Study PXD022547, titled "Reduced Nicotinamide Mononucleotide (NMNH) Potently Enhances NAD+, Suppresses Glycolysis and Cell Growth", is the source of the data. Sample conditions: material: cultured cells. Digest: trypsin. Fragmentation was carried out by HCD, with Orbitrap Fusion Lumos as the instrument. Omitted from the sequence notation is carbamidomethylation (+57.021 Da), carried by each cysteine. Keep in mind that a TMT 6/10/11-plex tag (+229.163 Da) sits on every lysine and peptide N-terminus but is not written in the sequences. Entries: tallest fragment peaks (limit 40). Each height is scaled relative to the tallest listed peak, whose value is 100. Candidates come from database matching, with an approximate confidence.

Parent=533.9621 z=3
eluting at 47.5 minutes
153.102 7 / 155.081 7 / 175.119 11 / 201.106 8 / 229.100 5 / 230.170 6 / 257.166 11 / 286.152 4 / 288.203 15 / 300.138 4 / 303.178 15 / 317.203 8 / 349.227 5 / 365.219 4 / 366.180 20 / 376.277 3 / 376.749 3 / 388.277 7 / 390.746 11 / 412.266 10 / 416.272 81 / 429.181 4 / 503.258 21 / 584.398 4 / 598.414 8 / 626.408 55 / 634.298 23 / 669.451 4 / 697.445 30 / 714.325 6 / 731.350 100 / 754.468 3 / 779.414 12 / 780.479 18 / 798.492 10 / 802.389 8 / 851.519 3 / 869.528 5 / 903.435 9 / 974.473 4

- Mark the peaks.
  y6: 731.350
b2: 416.272
b4: 626.408
b5: 697.445
y5: 634.298
y4: 503.258
y6++: 366.180
b6-H2O: 780.479
y2: 303.178
y1: 175.119
b6: 798.492
y8: 903.435
y7: 802.389
internal PM-CO: 201.106
b1: 317.203
a4: 598.414
a2: 388.277
intact tag: 230.170
y6-NH3: 714.325
internal PM: 229.100
b7: 869.528
a5: 669.451
y2-NH3: 286.152
internal APM: 300.138
y9: 974.473
internal PMAE: 429.181
b7-H2O: 851.519

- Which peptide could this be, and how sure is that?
  SVPLATAPMAEQR (confidence 0.99)

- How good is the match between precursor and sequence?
  Calc. m/z 533.9624, error -0.5 ppm.

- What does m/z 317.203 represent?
  m/z: 317.203 | Ion: b1 | Description: the first residue (S), charge 1+

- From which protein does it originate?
  Coatomer subunit gamma-1 (COPG1, Q9Y678), residues 578 to 590.

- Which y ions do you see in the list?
  y1, y2, y4, y5, y6, y7, y8 and y9.